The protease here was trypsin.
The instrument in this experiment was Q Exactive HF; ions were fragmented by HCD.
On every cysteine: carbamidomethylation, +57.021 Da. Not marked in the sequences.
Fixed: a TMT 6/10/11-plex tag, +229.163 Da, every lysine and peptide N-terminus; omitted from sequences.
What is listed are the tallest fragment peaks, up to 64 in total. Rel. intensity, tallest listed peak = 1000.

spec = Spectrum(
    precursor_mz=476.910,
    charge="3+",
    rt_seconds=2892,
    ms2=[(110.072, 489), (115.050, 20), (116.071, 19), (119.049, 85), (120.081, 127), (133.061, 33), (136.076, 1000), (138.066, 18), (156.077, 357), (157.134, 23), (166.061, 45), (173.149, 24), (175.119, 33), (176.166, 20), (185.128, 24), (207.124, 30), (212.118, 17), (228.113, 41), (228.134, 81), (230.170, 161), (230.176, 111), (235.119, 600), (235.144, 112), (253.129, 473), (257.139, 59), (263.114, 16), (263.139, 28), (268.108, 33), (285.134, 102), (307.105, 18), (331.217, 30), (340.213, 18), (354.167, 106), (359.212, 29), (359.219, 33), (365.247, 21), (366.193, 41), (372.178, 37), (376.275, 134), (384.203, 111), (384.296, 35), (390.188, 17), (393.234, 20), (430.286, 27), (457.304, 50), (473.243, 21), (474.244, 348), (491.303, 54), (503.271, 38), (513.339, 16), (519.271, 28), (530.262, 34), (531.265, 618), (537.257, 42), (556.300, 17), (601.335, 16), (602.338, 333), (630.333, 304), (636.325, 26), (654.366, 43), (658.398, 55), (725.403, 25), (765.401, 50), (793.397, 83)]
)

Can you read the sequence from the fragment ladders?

The neutral mass of the precursor (m/z 476.910, 3+) is 1427.708 Da.

y ions: C-terminus first, starting mass water plus a proton (19.018):
y1 156.077: +137.059 = H
y2 253.129: +97.052 = P
y3 390.188: +137.059 = H
y4 537.257: +147.069 = F
y5 636.325: +99.068 = V
From the last y ion to the whole peptide (MH+): 792.39 = an unresolved gap

For the b series, read from the N-terminus and start from a proton (1.007):
b1 359.212: +358.205 = E with the terminal +229.16
b2 474.244: +115.032 = D
b3 531.265: +57.021 = G
b4 630.333: +99.068 = V
b5 793.397: +163.064 = Y

The sequence assigned to this spectrum is EDGVYVFHPH, and its computed mass is 1427.704 Da.

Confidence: 99%
Matched peaks:
ion	m/z
imm. Y	136.076
b3	531.265
y2-H2O	235.119
imm. H	110.072
y2	253.129
y1	156.077
b2	474.244
a4	602.338
b4	630.333
tag ion	230.170
imm. F	120.081
VY-CO internal	235.144
VFH internal	384.203
FH internal	285.134
b5	793.397
FH-CO internal	257.139
a5	765.401
y4	537.257
a3	503.271
y3-H2O	372.178
a1	331.217
b1	359.212
VY internal	263.139
y5	636.325
y1-H2O	138.066
y3	390.188